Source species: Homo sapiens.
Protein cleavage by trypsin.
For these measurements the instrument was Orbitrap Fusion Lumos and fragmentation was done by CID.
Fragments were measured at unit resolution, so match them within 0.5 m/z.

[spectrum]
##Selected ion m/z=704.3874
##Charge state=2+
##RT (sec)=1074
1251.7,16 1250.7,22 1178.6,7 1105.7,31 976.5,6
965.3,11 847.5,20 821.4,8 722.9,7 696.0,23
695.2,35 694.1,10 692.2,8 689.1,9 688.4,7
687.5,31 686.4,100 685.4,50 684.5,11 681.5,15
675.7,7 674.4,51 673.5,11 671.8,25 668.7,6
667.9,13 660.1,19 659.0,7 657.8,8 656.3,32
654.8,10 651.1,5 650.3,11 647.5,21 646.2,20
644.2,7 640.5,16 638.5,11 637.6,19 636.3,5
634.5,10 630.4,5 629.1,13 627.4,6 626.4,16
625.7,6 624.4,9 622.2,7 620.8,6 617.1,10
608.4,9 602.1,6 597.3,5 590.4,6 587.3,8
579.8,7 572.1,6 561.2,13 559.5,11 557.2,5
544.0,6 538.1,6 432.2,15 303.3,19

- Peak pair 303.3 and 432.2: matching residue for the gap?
  The interval measures 128.9 and matches glutamate (E), residue mass 129.0.

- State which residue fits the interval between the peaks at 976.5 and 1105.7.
  The spacing of 129.2 matches glutamate (E), whose residue mass is 129.0.

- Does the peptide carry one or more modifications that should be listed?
  Yes, it has a TMT 6/10/11-plex tag on the N-terminus and a TMT 6/10/11-plex tag on K1.

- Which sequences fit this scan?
  (tmt)-K(tmt)MEEEQR, 95%

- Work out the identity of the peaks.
  303.3: y2, 432.2: y3, 559.5: a1, 561.2: y4, 587.3: b1, 695.2: prec-18^2, 821.4: y6, 847.5: b3, 976.5: b4, 1105.7: b5

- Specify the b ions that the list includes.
  b1, b3, b4 and b5.

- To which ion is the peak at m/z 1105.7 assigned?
  The signal at m/z 1105.7 is annotated b5: the first 5 residues (KMEEE), charge 1+.

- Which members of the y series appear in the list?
  y2, y3, y4 and y6.